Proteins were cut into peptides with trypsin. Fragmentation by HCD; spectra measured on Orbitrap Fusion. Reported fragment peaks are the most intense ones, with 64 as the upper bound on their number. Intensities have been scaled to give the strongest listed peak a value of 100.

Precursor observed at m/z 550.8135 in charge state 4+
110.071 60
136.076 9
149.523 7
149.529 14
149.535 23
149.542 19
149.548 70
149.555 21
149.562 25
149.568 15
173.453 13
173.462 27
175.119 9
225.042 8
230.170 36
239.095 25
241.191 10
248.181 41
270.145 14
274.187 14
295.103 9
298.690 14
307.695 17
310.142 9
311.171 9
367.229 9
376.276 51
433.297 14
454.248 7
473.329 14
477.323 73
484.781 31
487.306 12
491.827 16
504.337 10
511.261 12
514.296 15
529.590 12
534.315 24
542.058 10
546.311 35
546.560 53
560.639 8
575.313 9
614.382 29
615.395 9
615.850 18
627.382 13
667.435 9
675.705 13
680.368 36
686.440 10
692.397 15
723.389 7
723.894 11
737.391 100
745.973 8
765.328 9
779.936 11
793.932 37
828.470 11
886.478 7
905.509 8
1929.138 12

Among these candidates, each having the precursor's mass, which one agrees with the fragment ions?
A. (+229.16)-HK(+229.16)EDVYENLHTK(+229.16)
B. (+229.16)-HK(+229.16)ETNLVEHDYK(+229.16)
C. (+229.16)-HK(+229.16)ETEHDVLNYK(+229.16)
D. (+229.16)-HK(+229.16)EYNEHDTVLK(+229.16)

Answer: A

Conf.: secure, 99%
What each peak is: H immonium (110.07) | Y immonium (136.08) | tag ion (230.17) | y3-H2O++ (298.69) | y3++ (307.70) | b1 (367.23) | y1 (376.28) | y2 (477.32) | b4++ (484.78) | int K(+229.16)E (487.31) | b5++ (534.32) | prec-H2O++++ (546.31) | prec-NH3++++ (546.56) | b10+++ (575.31) | y3 (614.38) | b6++ (615.85) | b7++ (680.37) | b8++ (737.39) | b9++ (793.93)